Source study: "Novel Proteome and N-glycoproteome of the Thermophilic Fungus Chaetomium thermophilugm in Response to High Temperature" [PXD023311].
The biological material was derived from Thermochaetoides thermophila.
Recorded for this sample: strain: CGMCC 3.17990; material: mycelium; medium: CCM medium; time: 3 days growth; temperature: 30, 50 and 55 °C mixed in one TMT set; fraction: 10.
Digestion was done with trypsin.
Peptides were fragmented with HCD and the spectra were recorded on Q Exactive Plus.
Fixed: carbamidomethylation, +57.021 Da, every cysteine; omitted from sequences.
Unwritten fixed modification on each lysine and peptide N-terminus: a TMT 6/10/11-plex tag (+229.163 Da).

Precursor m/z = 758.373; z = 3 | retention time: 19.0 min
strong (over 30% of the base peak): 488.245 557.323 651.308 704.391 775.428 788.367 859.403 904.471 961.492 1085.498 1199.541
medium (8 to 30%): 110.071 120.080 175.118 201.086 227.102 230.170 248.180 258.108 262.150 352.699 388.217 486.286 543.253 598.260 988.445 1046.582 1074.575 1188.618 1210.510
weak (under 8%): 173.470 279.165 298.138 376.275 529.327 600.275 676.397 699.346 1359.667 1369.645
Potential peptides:
1. GAQAFAEGINPEAHYPESR [confident]
Molecular formula: C97[13C]4H150N27[15N]O32 | Theoretical neutral mass: 2272.1075 Da | Explained intensity: 91% | Cleavages seen: 15 of 18 | From protein: asparaginase (CTHT_0061320, G0SFA1) | Observed mass: 2272.097 Da | Stretches of unproven order: G1-Q3, P16-E17
Peak annotations: 175.118: y1; 262.150: y2; 488.245: y4; 651.308: y5; 788.367: y6; 859.403: y7; 988.445: y8; 1085.498: y9; 543.253: y9(2+); 1199.541: y10; 600.275: y10(2+); 1369.645: y12; 486.286: b3; 557.323: b4; 704.391: b5; 775.428: b6; 904.471: b7; 961.492: b8; 1074.575: b9; 1188.618: b10; 529.327: a4; 676.397: a5; 1046.582: a9; 201.086: internal-AE; 227.102: internal-PE; 258.108: internal-AEG; 298.138: internal-PEA; 598.260: internal-PEAHY; 110.071: imm. H; 120.080: imm. F; 230.170: cleaved tag